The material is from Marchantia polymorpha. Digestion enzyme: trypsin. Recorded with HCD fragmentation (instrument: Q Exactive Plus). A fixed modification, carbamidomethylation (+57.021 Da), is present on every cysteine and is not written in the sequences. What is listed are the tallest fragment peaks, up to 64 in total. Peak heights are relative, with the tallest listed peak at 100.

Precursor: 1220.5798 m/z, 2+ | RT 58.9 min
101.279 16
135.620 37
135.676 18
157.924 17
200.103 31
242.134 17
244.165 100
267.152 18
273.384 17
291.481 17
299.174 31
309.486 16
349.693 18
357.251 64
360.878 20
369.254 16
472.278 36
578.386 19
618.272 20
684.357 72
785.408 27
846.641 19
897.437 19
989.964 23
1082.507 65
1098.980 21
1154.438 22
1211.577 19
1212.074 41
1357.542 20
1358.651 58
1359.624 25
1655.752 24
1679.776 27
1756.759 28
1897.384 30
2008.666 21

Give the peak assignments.
- 244.165: y2 +PK
- 357.251: y3 +L
- 472.278: y4 +D
- 684.357: y6 +PD
- 785.408: y7 +T
- 1358.651: y12
- 1679.776: y15 +PSH
- 897.437: y17++ +GG
- 989.964: y19++ +NA
- 200.103: b2 +AQ
- 299.174: b3 +V
- 1082.507: b11
- 1655.752: b16
- 1098.980: b21++
- 1211.577: precursor-H2O++
- 1212.074: precursor-NH3++

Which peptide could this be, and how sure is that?
AQVYNAGGPSHPQNAYTPDDLPK (confident)

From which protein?
CTLH domain-containing protein (AXG93_392s1340, A0A176WRY7), residues 326 to 348.